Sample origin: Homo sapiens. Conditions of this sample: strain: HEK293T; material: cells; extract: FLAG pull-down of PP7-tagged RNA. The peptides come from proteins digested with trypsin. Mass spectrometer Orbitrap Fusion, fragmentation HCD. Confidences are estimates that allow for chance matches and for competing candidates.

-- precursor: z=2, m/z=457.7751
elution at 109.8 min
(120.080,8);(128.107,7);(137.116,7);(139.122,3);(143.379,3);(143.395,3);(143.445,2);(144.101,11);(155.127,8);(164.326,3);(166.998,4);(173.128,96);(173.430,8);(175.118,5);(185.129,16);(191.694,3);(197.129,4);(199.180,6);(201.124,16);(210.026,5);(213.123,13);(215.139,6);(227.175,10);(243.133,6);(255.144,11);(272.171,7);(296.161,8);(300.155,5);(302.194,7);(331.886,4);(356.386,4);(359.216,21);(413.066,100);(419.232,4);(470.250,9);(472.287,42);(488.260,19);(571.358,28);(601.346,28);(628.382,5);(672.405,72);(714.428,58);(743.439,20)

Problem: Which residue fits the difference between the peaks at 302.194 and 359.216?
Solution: The gap amounts to 57.022; the matching residue is glycine (G) at residue mass 57.021.

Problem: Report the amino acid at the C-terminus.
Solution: K, lysine.

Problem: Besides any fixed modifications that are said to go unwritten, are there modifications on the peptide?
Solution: Yes, as follows: a heavy SILAC label on K8.

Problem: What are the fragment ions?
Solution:
| m/z | ion |
|---|---|
| 120.08 | F immonium |
| 137.12 | y1-H2O |
| 155.13 | y1 |
| 173.13 | a2 |
| 201.12 | b2 |
| 300.16 | internal LEG |
| 302.19 | y2 |
| 359.22 | y3 |
| 470.25 | y4-H2O |
| 488.26 | y4 |
| 601.35 | y5 |
| 714.43 | y6 |

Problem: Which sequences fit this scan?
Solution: SIILEGFK(+8.01), 99%

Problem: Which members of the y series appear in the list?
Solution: y1, y2, y3, y4, y5 and y6.

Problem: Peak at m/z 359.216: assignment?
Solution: The peak at m/z 359.216 comes from y3, that is, the last 3 residues (GFK), charge 1+.

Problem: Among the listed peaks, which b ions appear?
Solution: b2.